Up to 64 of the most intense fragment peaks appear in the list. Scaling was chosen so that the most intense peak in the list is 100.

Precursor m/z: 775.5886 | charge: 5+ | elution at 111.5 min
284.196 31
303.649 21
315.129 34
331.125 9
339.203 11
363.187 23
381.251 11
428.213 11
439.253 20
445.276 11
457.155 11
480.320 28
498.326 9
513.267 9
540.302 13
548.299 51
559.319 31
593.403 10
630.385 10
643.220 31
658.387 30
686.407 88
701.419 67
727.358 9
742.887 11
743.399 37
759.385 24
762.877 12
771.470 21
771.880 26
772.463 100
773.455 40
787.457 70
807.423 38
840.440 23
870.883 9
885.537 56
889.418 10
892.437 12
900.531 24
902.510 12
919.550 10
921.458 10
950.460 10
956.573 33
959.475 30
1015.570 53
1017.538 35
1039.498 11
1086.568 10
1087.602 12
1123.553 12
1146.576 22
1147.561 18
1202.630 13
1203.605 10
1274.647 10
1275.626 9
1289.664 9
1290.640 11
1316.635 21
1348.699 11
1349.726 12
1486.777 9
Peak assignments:
630.385,y5
701.419,y6
772.463,y7
885.537,y8
956.573,y9
1087.602,y10
1202.630,y11
1289.664,y12
548.299,b4
759.385,b6
959.475,b8
1348.699,b11
743.399,b12^2
807.423,b13^2
921.458,b15^2
315.129,internal NAE
331.125,internal QSD
Candidates, best first:
#1 RFMLPNAEYLIHQPMGGTGGGTQQSDMAIAAEQLLK - 0.90
Mods: none
Chemical formula: C168H269N47O52S3
Error: +1.4 ppm
Matched intensity: 37%
Bonds covered: 15 of 35
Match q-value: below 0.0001
Species: Streptococcus mutans
Order taken from the database: R1-L4, P5-N6, A7-E8, Y9-I11, P14-M15, G16-Q24, E32-K36
Likely interfering peptide: VLALTIGNPEDDADITPLIDTK [z=3] - b3 284.196, y3 363.187, b5 498.326, y6 686.407, y7 787.457, y8 900.531

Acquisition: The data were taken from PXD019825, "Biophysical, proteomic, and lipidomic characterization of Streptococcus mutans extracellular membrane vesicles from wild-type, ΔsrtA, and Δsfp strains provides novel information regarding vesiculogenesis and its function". Organism(s): Streptococcus mutans serotype C. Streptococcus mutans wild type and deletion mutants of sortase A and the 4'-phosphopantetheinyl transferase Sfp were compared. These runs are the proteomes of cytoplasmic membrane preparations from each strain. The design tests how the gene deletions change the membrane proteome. Sample conditions: material: cytoplasmic membrane; medium: Terleckyj defined medium; genotype: srtA deletion. Proteins were cut into peptides with trypsin. Measurements were performed with Q Exactive HF as the instrument.